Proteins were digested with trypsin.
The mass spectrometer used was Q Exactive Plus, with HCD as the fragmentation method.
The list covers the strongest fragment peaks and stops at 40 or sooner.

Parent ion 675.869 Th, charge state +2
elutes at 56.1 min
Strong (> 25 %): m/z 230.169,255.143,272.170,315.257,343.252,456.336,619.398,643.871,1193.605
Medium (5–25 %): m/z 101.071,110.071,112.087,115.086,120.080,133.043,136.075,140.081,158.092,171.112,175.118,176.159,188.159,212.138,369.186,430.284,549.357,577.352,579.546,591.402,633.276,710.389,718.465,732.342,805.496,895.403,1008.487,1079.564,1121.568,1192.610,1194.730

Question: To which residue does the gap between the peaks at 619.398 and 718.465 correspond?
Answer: The difference is 99.067, which corresponds to valine (V), residue mass 99.068.

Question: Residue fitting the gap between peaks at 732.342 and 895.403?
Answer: The gap comes to 163.061. The residue that fits is tyrosine (Y), residue mass 163.063.

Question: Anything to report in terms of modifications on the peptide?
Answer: Yes. To report: a TMT 6/10/11-plex tag on the N-terminus and carbamidomethylation on C6.

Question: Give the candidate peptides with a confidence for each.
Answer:
1. (tmt)-LLYVSC(cam)NPR - 99%

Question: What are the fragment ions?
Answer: y1 175.118, y2 272.170, y5 633.276, y6 732.342, y7 895.403, y8 1008.487, b1 343.252, b2 456.336, b3 619.398, b4 718.465, b5 805.496, b7 1079.564, y1-NH3 158.092, y2-NH3 255.143, y3-NH3 369.186, a1 315.257, a3 591.402, Imm-R-NH3 112.087, Imm-C(cam) 133.043, Imm-Y 136.075, tag ion 230.169

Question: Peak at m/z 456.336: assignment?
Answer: m/z 456.336 represents b2, namely the first 2 residues (LL), charge 1+.

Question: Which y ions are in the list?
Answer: y1, y2, y5, y6, y7 and y8.

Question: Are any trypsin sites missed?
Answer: No missed sites.